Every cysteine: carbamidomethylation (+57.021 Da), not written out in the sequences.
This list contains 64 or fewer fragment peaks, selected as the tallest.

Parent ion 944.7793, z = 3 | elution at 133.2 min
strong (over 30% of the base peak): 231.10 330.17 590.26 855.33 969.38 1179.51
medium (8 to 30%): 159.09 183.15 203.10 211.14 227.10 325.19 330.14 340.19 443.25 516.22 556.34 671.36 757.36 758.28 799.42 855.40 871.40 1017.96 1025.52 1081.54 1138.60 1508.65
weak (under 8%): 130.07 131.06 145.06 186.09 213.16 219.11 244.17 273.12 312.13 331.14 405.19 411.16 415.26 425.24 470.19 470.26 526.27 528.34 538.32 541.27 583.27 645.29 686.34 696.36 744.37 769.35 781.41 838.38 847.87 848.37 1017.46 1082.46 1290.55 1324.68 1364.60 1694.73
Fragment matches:
244.17	y2
411.16	y3
758.28	y6
855.33	y7
969.38	y8
1082.46	y9
1179.51	y10
590.26	y10 2+
1364.60	y12
1508.65	y14
1694.73	y15
847.87	y15 2+
1017.46	y18 2+
231.10	b2
330.17	b3
443.25	b4
556.34	b5
671.36	b6
799.42	b7
1025.52	b9
1138.60	b10
1324.68	b11
757.36	y7-H3PO4
871.40	y8-H3PO4
1081.54	y10-H3PO4
541.27	y10-H3PO4 2+
1290.55	y11-NH3
645.29	y11-H2O 2+
425.24	b4-H2O
538.32	b5-H2O
781.41	b7-H2O
203.10	a2
415.26	a4
528.34	a5
145.06	internal GS
183.15	internal PI-CO
186.09	internal GQ
211.14	internal PI
213.16	internal VL
227.10	internal PE
273.12	internal SGQ
325.19	internal PIN
330.14	internal GSGQ
331.14	internal WGS
340.19	internal PEI
470.19	internal DQPE
470.26	internal LLDQ
526.27	internal PEIW
159.09	imm W
848.37	y15 2+ iso1
1017.96	y18 2+ iso1
Matches:
  TEVLLDQPEIWGSGQPINPSMES[+79.9663]PK - moderate
  TEVLLDQPEIWGSGQPINPS[+79.9663]MESPK - very low
The fragments leave the site open.
Organism: Homo sapiens

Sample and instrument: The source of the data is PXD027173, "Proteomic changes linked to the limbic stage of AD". The sample analysed here came from Homo sapiens. Peptides were produced with trypsin as the protease. Instrument: Q Exactive HF; fragmentation: HCD.